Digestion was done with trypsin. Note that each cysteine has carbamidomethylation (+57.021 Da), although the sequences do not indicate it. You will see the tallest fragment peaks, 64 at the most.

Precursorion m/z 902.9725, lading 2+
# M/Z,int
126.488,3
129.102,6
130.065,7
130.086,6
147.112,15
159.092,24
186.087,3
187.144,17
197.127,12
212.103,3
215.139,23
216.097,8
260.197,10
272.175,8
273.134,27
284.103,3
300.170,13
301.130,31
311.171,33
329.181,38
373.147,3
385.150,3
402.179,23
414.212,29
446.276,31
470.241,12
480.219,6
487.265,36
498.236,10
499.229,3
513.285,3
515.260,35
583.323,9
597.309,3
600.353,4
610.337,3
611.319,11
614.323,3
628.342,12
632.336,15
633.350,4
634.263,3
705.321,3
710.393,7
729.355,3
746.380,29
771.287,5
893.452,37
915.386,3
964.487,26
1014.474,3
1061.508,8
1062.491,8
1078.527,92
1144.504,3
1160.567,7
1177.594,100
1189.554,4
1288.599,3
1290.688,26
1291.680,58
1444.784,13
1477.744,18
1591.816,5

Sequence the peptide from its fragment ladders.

The neutral mass calculated from the precursor m/z 902.9725 and charge 2+ is 1803.930 Da.

Start at 19.018 (water plus a proton) and follow the y series from the C-terminus:
y1 147.112: +128.094 = K
y2 260.197: +113.085 = L/I
y3 446.276: +186.079 = W
y? 632.336: +186.060 = a gap that could be W, or A + D, or E + G
y? 746.380: +114.044 = N
y? 893.452: +147.072 = F
y? 964.487: +71.035 = A
y? 1078.527: +114.040 = N
y? 1177.594: +99.067 = V
y? 1290.688: +113.094 = L/I
Whole peptide (MH+) minus the last y ion: 514.25 = residues left unassigned

In the b series, reading runs from the N-terminus and begins at a proton (1.007):
b2 215.139: +214.132 = a gap that could be L/I + T
b3 329.181: +114.042 = N
b4 515.260: +186.079 = W
b5 628.342: +113.082 = L/I

From these steps alone: <214.132>NWLVNAFN<186.060>WLK. Leu and Ile weigh the same, so both are written L.

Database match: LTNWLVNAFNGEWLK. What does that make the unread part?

Gap 214.132 -> LT (214.132)
Gap 186.060 -> GE (186.064)
The peptide's calculated mass is 1803.931 Da.

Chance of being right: 99%
Fragment matches: 129.10 y1-H2O; 130.09 y1-NH3; 147.11 y1; 159.09 imm. W; 186.09 internal NA; 187.14 a2; 197.13 b2-H2O; 215.14 b2; 216.10 internal TN; 260.20 y2; 272.18 internal WL-CO; 273.13 internal NW-CO; 300.17 internal WL; 301.13 internal NW; 311.17 b3-H2O; 329.18 b3; 373.15 internal GEW; 402.18 internal TNW; 414.21 internal NWL; 446.28 y3; 487.27 a4; 498.24 b4-NH3; 515.26 b4; 600.35 a5; 610.34 b5-H2O; 611.32 b5-NH3; 614.32 y5-H2O; 628.34 b5; 632.34 y5; 710.39 b6-NH3; 729.36 y6-NH3; 746.38 y6; 893.45 y7; 964.49 y8; 1061.51 y9-NH3; 1078.53 y9; 1160.57 y10-NH3; 1177.59 y10; 1290.69 y11